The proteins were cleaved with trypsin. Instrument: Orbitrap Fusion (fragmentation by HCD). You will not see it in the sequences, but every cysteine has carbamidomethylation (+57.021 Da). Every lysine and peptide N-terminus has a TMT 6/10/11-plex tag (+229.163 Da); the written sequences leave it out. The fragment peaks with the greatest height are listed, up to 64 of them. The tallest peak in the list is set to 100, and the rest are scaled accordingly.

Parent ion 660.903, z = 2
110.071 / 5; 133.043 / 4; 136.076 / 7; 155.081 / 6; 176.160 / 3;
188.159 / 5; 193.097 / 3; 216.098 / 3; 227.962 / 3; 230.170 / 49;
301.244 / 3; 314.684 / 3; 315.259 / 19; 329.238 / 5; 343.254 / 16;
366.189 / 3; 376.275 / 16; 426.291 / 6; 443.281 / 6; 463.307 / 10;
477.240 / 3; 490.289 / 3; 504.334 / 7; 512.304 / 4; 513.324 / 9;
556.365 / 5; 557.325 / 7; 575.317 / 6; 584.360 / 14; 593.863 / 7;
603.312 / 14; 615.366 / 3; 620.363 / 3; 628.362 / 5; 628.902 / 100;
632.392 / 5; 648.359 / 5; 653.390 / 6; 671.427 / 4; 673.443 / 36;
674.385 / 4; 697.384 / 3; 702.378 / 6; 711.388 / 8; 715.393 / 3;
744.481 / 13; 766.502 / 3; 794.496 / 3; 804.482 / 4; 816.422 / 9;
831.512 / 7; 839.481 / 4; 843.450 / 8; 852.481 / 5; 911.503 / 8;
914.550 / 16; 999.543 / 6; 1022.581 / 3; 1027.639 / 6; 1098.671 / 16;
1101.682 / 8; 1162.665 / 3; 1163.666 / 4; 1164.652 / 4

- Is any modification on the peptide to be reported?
  Yes. To report: oxidation on M2.

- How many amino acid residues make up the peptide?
  Length: 8 residues.

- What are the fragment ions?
  - y1 +K, 376.28
- y2 +S, 463.31
- y4 +PL, 673.44
- y5 +A, 744.48
- y6 +S, 831.51
- b1 +L, 343.25
- b2 +M(+15.99), 490.29
- b4 +SA, 648.36
- y7-CH4SO, 914.55
- b2-CH4SO, 426.29
- b3-CH4SO, 513.32
- b4-CH4SO, 584.36
- b6-CH4SO, 794.50
- a1, 315.26
- a4, 620.36
- prec-CH4SO++, 628.90
- whole tag, 230.17

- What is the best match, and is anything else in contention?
  1. LM(+15.99)SAPLSK, firm, 99%

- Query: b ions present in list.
  b1, b2 and b4.

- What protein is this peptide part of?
  AT21895p (CG30384;CG30385;CG11074, Q7JRQ1), residues 160 to 167 (other genes whose proteins hold it: 1).